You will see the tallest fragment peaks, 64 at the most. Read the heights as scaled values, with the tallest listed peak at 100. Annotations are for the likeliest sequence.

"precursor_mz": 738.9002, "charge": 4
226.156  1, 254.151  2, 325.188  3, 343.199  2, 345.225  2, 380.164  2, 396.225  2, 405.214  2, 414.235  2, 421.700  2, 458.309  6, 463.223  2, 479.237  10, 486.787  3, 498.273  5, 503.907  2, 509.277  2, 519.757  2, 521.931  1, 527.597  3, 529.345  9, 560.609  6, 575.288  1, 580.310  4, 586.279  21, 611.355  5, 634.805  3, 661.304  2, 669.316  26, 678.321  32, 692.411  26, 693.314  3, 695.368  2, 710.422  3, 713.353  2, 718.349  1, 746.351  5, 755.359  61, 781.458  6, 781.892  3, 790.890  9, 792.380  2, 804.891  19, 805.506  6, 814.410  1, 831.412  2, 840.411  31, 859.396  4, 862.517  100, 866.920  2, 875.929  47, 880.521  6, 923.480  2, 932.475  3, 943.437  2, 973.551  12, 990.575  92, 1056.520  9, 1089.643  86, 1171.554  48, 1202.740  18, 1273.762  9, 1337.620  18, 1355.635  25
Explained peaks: 345.225 -> y3, 458.309 -> y4, 529.345 -> y5, 692.411 -> y6, 862.517 -> y8, 990.575 -> y9, 1089.643 -> y10, 1273.762 -> y12, 380.164 -> b5, 479.237 -> b6, 713.353 -> b8, 421.700 -> b9++, 943.437 -> b10, 1056.520 -> b11, 1171.554 -> b12, 586.279 -> b12++, 634.805 -> b13++, 1355.635 -> b14, 678.321 -> b14++, 755.359 -> b16++, 503.907 -> b16+++, 804.891 -> b17++, 840.411 -> b18++, 560.609 -> b18+++, 875.929 -> b19++, 932.475 -> b20++, 973.551 -> y9-NH3, 463.223 -> b10-H2O++, 519.757 -> b11-H2O++, 1337.620 -> b14-H2O, 669.316 -> b14-H2O++, 746.351 -> b16-H2O++, 831.412 -> b18-H2O++, 866.920 -> b19-H2O++, 254.151 -> PGV internal, 325.188 -> GAVP internal, 396.225 -> PGVAA internal, 405.214 -> GLYA internal
ID: GGHGAVPHETIDPSPGVAAIVQGLYAIVAR - 99%
Theoretical neutral mass: 2951.5617 Da
Mass error: +3.4 ppm
Matched intensity: 88%
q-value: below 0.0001
From protein: Amidohydrolase domain-containing protein (BN1205_034800, A0A125YWW1)
Residues: 291-320
Neutral mass: 2951.572 Da
Residues whose order the peaks leave open: G1-A5, P7-H8, P15-G16, G23-L24, V28-R30

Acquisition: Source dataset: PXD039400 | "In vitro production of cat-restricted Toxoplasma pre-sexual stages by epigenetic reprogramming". The study covers Homo sapiens and Toxoplasma gondii RH. Infected human fibroblasts were lysed in cell lysis buffer. Proteins were stacked on a NuPAGE gel and digested in-gel with trypsin. NanoLC-MS/MS used a 200 cm µPAC column, a 360-min gradient and a Q Exactive HF. The sample: strain: RH AP2XII-1 mAID / AP2XI-2 mAID; material: infected human foreskin fibroblast cells; genotype: AP2XII-1 and AP2XI-2 conditional double knockdown (auxin-inducible degron); treatment: indole-3-acetic acid (AP2 depletion); time: 48 h; medium: DMEM with 10% fetal bovine serum. The protease here was trypsin. The experiment used Q Exactive HF as its mass spectrometer.